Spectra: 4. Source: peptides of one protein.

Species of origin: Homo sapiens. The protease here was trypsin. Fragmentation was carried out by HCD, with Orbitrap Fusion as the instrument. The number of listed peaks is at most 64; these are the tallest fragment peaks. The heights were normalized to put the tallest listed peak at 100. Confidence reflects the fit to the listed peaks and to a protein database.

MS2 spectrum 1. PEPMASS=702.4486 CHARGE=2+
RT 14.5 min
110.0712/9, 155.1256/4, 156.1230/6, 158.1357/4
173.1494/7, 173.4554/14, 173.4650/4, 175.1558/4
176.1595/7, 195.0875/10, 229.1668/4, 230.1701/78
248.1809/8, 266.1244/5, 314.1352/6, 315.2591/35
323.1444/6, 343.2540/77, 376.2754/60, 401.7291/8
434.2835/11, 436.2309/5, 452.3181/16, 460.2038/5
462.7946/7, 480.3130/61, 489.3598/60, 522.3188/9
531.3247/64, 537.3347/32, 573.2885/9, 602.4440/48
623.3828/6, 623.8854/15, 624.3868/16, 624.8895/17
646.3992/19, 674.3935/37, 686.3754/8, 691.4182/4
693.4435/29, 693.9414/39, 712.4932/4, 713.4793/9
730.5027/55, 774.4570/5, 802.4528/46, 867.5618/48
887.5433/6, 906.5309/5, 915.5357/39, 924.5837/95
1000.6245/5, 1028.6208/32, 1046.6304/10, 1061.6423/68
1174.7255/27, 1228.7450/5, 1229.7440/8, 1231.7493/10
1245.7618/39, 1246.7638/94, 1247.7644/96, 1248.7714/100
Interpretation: [+229.1629]-LHGHQILK[+229.1629]
Conf.: 0.99
Competing matches: none in contention
Fragment assignments: {"110.0712": "immonium H", "195.0875": "int(HG)", "230.1701": "whole tag", "266.1244": "int(HQ)", "315.2591": "a1", "323.1444": "int(GHQ)", "343.2540": "b1", "376.2754": "y1", "401.7291": "b5++", "434.2835": "y5++", "436.2309": "int(GHQI)", "452.3181": "a2", "460.2038": "int(HGHQ)", "462.7946": "y6++", "480.3130": "b2", "489.3598": "y2", "531.3247": "y7++", "537.3347": "b3", "602.4440": "y3", "646.3992": "a4", "674.3935": "b4", "693.4435": "precursor-H2O++", "693.9414": "precursor-NH3++", "712.4932": "y4-H2O", "713.4793": "y4-NH3", "730.5027": "y4", "774.4570": "a5", "802.4528": "b5", "867.5618": "y5", "887.5433": "a6", "915.5357": "b6", "924.5837": "y6", "1000.6245": "a7", "1028.6208": "b7", "1061.6423": "y7"}

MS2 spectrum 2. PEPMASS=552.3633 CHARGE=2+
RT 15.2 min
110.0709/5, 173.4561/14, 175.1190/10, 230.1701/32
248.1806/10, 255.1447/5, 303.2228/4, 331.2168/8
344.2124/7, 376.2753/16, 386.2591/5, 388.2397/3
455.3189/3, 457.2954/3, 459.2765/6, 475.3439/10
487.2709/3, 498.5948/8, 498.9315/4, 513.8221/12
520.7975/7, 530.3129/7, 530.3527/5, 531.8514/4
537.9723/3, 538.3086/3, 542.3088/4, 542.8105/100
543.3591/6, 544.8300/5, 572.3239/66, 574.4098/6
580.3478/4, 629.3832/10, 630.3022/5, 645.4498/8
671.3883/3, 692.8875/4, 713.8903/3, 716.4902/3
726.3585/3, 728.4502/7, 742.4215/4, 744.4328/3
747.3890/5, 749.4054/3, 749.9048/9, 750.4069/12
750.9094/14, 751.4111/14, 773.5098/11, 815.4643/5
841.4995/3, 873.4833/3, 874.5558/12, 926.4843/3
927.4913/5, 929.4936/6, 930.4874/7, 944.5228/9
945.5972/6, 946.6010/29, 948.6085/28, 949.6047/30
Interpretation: [+229.1629]-TGAAVVK[+229.1629]
Conf.: 0.99
Competing matches: none in contention
Fragment assignments: {"230.1701": "whole tag", "303.2228": "a1", "331.2168": "b1", "376.2753": "y1", "388.2397": "b2", "459.2765": "b3", "475.3439": "y2", "530.3129": "b4", "543.3591": "precursor-H2O++", "574.4098": "y3", "629.3832": "b5", "645.4498": "y4", "716.4902": "y5", "728.4502": "b6", "773.5098": "y6"}

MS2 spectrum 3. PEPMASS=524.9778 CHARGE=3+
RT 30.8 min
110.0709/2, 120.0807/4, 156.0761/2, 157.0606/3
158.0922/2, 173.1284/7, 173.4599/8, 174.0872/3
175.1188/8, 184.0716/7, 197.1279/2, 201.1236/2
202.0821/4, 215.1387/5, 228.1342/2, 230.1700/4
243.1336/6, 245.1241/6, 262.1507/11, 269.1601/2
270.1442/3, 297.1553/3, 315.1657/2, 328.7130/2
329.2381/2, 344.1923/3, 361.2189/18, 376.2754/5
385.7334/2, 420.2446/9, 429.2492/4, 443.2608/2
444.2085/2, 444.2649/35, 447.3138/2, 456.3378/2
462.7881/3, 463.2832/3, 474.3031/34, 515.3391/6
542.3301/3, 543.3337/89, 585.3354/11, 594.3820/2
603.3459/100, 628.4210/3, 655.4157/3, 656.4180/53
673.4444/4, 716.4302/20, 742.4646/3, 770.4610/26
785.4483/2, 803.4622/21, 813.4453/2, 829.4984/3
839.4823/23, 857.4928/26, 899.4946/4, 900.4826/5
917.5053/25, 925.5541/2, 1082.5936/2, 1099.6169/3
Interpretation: [+229.1629]-VDVINSIEIVSR
Conf.: 0.99
Competing matches: none in contention
Fragment assignments: {"158.0922": "y1-NH3", "173.1284": "int(SI-CO)", "174.0872": "int(NS-CO)", "175.1188": "y1", "184.0716": "int(NS-H2O)", "201.1236": "int(SI)", "202.0821": "int(NS)", "215.1387": "int(IE-CO)", "228.1342": "int(IN)", "230.1700": "whole tag", "243.1336": "int(IE)", "245.1241": "y2-NH3", "262.1507": "y2", "297.1553": "int(INS-H2O)", "315.1657": "int(INS)", "329.2381": "b1", "344.1923": "y3-NH3", "361.2189": "y3", "444.2085": "int(NSIE)", "444.2649": "b2", "474.3031": "y4", "515.3391": "a3", "543.3337": "b3", "585.3354": "y5-H2O", "603.3459": "y5", "628.4210": "a4", "656.4180": "b4", "716.4302": "y6", "742.4646": "a5", "770.4610": "b5", "785.4483": "y7-H2O", "803.4622": "y7", "829.4984": "a6", "839.4823": "b6-H2O", "857.4928": "b6", "899.4946": "y8-H2O", "900.4826": "y8-NH3", "917.5053": "y8", "1082.5936": "b8-NH3", "1099.6169": "b8"}

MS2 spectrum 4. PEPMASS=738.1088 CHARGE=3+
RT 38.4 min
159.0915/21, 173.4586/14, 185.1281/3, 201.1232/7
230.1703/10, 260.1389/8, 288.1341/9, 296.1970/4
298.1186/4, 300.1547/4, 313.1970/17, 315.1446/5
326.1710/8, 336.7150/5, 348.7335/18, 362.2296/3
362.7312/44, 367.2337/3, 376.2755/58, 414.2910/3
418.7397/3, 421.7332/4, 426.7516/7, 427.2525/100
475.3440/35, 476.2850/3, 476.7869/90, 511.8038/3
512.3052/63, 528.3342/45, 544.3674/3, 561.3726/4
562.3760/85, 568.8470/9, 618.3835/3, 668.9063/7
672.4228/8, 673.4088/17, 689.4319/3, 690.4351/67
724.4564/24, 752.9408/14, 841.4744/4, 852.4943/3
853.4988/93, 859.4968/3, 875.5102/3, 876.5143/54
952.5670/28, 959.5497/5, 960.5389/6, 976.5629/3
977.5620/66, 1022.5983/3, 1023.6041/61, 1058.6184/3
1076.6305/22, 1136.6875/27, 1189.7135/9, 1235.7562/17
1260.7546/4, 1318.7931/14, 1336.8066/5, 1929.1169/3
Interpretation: [+229.1629]-ALNPVEVALVTWQSVK[+229.1629]
Conf.: 0.99
Competing matches: none in contention
Fragment assignments: {"159.0915": "immonium W", "185.1281": "int(AL)", "201.1232": "int(VT)", "230.1703": "whole tag", "260.1389": "int(TW-CO)", "288.1341": "int(TW)", "300.1547": "int(EVA)", "315.1446": "int(WQ)", "326.1710": "int(PVE)", "336.7150": "y4-H2O++", "376.2755": "y1", "414.2910": "b2", "475.3440": "y2", "528.3342": "b3", "544.3674": "y3-H2O", "562.3760": "y3", "672.4228": "y4-H2O", "673.4088": "y4-NH3", "690.4351": "y4", "724.4564": "b5", "853.4988": "b6", "876.5143": "y5", "952.5670": "b7", "959.5497": "y6-H2O", "960.5389": "y6-NH3", "977.5620": "y6", "1023.6041": "b8", "1058.6184": "y7-H2O", "1076.6305": "y7", "1136.6875": "b9", "1189.7135": "y8", "1235.7562": "b10", "1260.7546": "y9", "1318.7931": "b11-H2O", "1336.8066": "b11"}

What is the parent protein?
Nuclear pore membrane glycoprotein 210-like (NUP210L, Q5VU65).